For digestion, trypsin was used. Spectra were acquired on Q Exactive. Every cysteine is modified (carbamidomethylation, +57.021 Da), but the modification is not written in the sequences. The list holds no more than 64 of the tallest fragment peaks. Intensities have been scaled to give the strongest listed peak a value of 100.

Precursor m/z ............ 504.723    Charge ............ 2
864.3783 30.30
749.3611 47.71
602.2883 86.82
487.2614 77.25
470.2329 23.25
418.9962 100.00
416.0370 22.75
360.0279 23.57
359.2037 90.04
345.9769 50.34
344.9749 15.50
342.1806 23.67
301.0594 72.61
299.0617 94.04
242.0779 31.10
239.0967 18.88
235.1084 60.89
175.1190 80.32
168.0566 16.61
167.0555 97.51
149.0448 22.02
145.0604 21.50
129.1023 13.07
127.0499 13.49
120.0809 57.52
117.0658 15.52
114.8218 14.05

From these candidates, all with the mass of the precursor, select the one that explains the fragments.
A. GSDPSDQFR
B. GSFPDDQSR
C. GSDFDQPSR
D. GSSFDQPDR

C, GSDFDQPSR. Per candidate, the matched b and y ions number 4 for A, 3 for B, 7 for C and 3 for D.

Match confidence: near certain, 99%
Peaks accounted for: 175.1190 is y(1), 359.2037 is y(3), 487.2614 is y(4), 602.2883 is y(5), 749.3611 is y(6), 864.3783 is y(7), 145.0604 is b(2), 342.1806 is y(3)-NH3, 470.2329 is y(4)-NH3, 127.0499 is b(2)-H2O, 242.0779 is b(3)-H2O, 117.0658 is a(2), 120.0809 is imm. F